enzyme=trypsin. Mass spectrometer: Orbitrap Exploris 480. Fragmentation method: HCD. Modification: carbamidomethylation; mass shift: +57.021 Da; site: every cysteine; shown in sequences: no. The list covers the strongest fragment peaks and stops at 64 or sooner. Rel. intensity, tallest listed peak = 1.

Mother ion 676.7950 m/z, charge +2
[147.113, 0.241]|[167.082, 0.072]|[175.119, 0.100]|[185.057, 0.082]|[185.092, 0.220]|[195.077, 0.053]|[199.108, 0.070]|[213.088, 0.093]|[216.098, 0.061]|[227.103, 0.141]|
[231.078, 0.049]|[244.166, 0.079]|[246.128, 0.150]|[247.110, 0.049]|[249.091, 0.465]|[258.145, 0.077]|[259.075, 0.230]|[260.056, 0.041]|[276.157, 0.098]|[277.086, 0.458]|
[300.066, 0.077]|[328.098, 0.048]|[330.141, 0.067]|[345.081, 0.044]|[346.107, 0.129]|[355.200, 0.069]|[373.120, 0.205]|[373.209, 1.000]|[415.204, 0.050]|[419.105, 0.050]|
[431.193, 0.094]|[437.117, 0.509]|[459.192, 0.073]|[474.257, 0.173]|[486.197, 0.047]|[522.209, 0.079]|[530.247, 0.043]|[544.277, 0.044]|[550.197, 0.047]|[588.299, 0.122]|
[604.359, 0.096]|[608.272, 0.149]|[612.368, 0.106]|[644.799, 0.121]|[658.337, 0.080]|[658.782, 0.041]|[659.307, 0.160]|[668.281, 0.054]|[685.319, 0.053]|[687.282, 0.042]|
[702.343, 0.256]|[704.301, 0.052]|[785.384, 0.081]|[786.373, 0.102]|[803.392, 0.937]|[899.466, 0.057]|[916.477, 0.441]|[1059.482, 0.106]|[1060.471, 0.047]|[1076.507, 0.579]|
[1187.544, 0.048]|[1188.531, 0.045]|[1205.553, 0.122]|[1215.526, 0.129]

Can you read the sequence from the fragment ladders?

With m/z 676.7950 and charge 2+, the precursor has a neutral mass of 1351.575 Da.

y ions: C-terminus first, starting mass water plus a proton (19.018):
y1 147.113: +128.095 = K
y2 276.157: +129.044 = E
y3 373.209: +97.052 = P
y4 474.257: +101.048 = T
y5 588.299: +114.042 = N
y6 702.343: +114.044 = N
y7 803.392: +101.049 = T
y8 916.477: +113.085 = L/I
y9 1076.507: +160.030 = C(+57.02)
y10 1205.553: +129.046 = E
The last y ion falls 147.03 short of MH+, which corresponds to M(+15.99)

b series (read from the N-terminus; start 1.007, a proton):
b2 277.086: +276.079 = a gap consistent with E + M(+15.99)
b3 437.117: +160.031 = C(+57.02)
b4 550.197: +113.080 = L/I

M[Oxidation]ECITNNTPEK, calculated mass 1351.575 Da, is the peptide that was matched. Telling L from I takes more than these masses.

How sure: firm
Interpreted peaks: y3 = 373.209; y7 = 803.392; y9 = 1076.507; b3 = 437.117; a2 = 249.091; b2 = 277.086; y8 = 916.477; y6 = 702.343; y1 = 147.113; b2-H2O = 259.075; b3-CH4SO = 373.120; y4 = 474.257; PE internal = 227.103; y10 = 1205.553; y5 = 588.299; parent-CH4SO++ = 644.799; y9-NH3 = 1059.482; y2 = 276.157; TNNT internal = 431.193; b2-CH4SO = 213.088; y7-H2O = 785.384; a4 = 522.209; y2-H2O = 258.145; TP internal = 199.108; y3-H2O = 355.200; TNN internal = 330.141; TN internal = 216.098; parent-NH3++ = 668.281; y6-NH3 = 685.319; b3-H2O = 419.105; y10-H2O = 1187.544; b4 = 550.197; y10-NH3 = 1188.531; y9-NH3++ = 530.247